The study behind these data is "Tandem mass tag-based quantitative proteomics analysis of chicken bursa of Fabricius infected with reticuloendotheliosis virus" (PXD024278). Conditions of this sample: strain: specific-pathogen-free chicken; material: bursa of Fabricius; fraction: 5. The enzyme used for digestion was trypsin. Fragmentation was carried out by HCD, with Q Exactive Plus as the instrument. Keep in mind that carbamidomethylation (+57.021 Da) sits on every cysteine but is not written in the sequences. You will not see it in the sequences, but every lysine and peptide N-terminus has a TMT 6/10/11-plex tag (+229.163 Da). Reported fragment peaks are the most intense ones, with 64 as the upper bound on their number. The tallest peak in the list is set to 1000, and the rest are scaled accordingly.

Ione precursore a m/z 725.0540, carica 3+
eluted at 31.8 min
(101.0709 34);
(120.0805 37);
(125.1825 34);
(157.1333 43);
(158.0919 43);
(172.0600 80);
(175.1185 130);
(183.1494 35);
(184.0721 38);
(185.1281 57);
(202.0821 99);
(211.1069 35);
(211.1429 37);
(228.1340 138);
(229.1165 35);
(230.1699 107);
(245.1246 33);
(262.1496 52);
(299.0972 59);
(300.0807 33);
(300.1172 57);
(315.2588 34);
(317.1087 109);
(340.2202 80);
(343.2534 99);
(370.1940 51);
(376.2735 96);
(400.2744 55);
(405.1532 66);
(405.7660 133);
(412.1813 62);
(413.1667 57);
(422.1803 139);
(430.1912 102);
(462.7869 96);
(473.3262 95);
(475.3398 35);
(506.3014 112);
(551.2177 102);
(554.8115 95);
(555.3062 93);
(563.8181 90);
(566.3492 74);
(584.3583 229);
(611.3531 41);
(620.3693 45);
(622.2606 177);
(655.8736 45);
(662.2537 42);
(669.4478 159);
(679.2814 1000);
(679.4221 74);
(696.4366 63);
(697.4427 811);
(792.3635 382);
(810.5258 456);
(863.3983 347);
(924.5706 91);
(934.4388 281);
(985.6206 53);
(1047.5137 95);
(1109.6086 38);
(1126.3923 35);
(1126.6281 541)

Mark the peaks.
175.1185 (y(1) +R); 262.1496 (y(2) +S); 422.1803 (y(3) +C); 551.2177 (y(4) +E); 622.2606 (y(5) +A); 679.2814 (y(6) +G); 792.3635 (y(7) +L); 863.3983 (y(8) +A); 934.4388 (y(9) +A); 1047.5137 (y(10) +L); 343.2534 (b(1) +I); 400.2744 (b(2) +G); 584.3583 (b(4) +PS); 697.4427 (b(5) +I); 810.5258 (b(6) +L); 924.5706 (b(7) +N); 1126.6281 (b(9) +SD); 158.0919 (y(1)-NH3); 245.1246 (y(2)-NH3); 405.1532 (y(3)-NH3); 662.2537 (y(6)-NH3); 566.3492 (b(4)-H2O); 1109.6086 (b(9)-NH3); 315.2588 (a(1)); 669.4478 (a(5)); 157.1333 (int(LA-CO)); 184.0721 (int(NS-H2O)); 185.1281 (int(LA)); 202.0821 (int(NS)); 228.1340 (int(LN)); 229.1165 (int(DL)); 299.0972 (int(NSD-H2O)); 317.1087 (int(NSD)); 430.1912 (int(LNSD)); 230.1699 (intact tag)

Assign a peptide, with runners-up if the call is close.
IGPSILNSDLAALGAECSR (prob. 99%)

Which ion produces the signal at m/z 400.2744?
m/z 400.2744, ion b(2), the first 2 residues (IG), charge 1+.

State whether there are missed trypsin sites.
No missed sites.

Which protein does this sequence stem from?
Ribulose-phosphate 3-epimerase (RPEL1, A0A8V0Y4F2), residues 7 to 25.

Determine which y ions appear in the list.
y1, y2, y3, y4, y5, y6, y7, y8, y9 and y10.